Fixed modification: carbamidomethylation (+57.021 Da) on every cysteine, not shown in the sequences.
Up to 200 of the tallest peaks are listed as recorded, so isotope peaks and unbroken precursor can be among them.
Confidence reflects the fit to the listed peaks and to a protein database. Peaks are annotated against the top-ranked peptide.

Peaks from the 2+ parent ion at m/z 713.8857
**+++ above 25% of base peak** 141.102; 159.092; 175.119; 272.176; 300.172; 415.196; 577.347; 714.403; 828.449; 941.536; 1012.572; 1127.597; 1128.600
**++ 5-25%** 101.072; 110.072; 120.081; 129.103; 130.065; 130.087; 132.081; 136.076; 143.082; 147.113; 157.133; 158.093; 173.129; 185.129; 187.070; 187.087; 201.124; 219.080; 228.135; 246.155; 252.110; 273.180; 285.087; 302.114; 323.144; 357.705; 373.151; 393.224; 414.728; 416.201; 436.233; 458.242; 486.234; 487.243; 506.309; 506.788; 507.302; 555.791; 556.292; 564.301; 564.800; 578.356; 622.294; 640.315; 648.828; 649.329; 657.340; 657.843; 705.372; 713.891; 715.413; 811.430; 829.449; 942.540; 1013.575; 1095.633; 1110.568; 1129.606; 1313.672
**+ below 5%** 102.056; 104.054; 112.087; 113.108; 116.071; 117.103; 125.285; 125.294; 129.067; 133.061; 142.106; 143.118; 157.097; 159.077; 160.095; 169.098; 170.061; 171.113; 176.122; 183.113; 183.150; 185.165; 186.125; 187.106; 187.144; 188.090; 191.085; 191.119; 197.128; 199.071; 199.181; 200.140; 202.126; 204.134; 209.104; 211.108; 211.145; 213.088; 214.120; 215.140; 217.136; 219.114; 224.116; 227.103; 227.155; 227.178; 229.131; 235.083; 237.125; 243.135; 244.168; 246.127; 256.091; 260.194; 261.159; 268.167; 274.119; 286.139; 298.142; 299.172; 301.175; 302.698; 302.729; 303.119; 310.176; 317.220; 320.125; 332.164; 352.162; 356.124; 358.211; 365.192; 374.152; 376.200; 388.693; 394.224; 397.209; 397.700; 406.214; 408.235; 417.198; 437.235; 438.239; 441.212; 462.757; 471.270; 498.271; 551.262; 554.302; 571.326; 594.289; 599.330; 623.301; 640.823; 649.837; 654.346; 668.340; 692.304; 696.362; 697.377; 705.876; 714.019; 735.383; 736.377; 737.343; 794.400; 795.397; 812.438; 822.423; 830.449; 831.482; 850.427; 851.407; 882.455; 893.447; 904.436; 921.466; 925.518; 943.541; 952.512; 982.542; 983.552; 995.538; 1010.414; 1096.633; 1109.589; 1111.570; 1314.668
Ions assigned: 110.07 is Imm-H; 112.09 is Imm-R-NH3; 120.08 is Imm-F; 157.13 is internal AL-CO; 158.09 is y1-NH3; 159.08 is internal DA-CO; 159.09 is Imm-W; 160.10 is Imm-W M+1; 175.12 is y1; 176.12 is y1 M+1; 185.13 is internal AL; 187.07 is internal DA; 191.12 is internal FA-CO; 200.14 is internal LN-CO; 209.10 is internal HA; 219.11 is internal FA; 224.12 is internal NH-CO; 228.14 is internal LN; 229.13 is y2-NH3; 246.16 is y2; 252.11 is internal NH; 261.16 is internal IF; 272.18 is a2; 273.18 is a2 M+1; 274.12 is internal WD-CO; 299.17 is internal ALN; 300.17 is b2; 301.18 is b2 M+1; 302.11 is internal WD; 303.12 is internal WD M+1; 323.14 is internal NHA; 357.71 is y6++; 365.19 is internal LNH; 373.15 is internal WDA; 374.15 is internal WDA M+1; 376.20 is y3-NH3; 393.22 is y3; 394.22 is y3 M+1; 406.21 is y7-NH3++; 414.73 is y7++; 415.20 is b3; 416.20 is b3 M+1; 417.20 is b7-NH3++; 436.23 is internal ALNH; 437.24 is internal ALNH M+1; 458.24 is a4; 462.76 is y8-NH3++; 471.27 is y8++; 486.23 is b4; 498.27 is y9-NH3++; 506.31 is y4; 506.79 is y9++; 555.79 is y10-NH3++; 556.29 is y10-NH3++ M+1; 564.30 is y10++; 564.80 is y10++ M+1; 577.35 is y5; 578.36 is y5 M+1; 648.83 is y11-NH3++; 649.33 is y11-NH3++ M+1; 657.34 is y11++; 657.84 is y11++ M+1; 697.38 is y6-NH3; 705.37 is parent-NH3++; 705.88 is parent-NH3++ M+1; 811.43 is y7-NH3; 812.44 is y7-NH3 M+1; 822.42 is a7; 828.45 is y7; 829.45 is y7 M+1; 830.45 is y7 M+2; 850.43 is b7; 904.44 is b8-NH3; 921.47 is b8; 941.54 is y8; 942.54 is y8 M+1; 943.54 is y8 M+2; 995.54 is y9-NH3; 1012.57 is y9; 1013.58 is y9 M+1; 1109.59 is y10-H2O; 1110.57 is y10-NH3; 1111.57 is y10-NH3 M+1; 1127.60 is y10; 1128.60 is y10 M+1; 1129.61 is y10 M+2; 1313.67 is y11; 1314.67 is y11 M+1
Ranked matches:
1) LWDALNHAIFAR	firm
Modifications: none | Error: +3.6 ppm | Bond coverage: 11 of 11 | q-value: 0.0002 | Order taken from the database: none

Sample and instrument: Organisms in this study: Caenorhabditis elegans and Homo sapiens. The proteins were cleaved with trypsin. These are HCD spectra acquired on Q Exactive HF.